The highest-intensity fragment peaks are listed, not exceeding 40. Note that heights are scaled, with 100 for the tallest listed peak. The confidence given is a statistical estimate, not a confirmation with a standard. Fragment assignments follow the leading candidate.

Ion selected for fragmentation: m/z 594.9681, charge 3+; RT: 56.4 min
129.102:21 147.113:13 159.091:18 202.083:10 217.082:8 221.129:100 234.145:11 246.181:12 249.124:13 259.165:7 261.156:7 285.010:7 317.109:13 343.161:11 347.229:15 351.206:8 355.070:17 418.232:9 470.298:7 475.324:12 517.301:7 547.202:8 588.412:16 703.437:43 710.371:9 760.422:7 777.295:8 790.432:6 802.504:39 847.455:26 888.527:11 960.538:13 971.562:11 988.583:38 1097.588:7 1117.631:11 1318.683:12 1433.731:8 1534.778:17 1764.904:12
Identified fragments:
221.129  a2+
703.437  y6+
802.504  y7+
988.583  y8+
129.102  y1-H2O+
159.091  Imm-W
1534.778  y13+
588.412  y5+
347.229  y3+
317.109  int. DSN
249.124  b2+
147.113  y1+
475.324  y4+
1117.631  y9+
234.145  y2+
971.562  y8-NH3+
202.083  int. SN
217.082  int. TD
1433.731  y12+
470.298  int. DLKL
Peptide call: TFTDSNEWVDLKLSK
ID confidence: secure, 99%
Precursor error: -0.6 ppm
Backbone bonds with an ion: 11 of 14
Taxon: Candida albicans
Precursor neutral mass: 1781.882 Da
Order taken from the database: T1-F2, D4-N6

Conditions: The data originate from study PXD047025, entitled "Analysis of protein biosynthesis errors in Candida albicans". Source organism: Candida albicans. Experimental condition: strain: T0; genotype: wild type; material: cells; medium: YPD; time: exponential phase (OD 1.0-1.5). Protease used: trypsin. Tandem mass spectra were obtained on Q Exactive.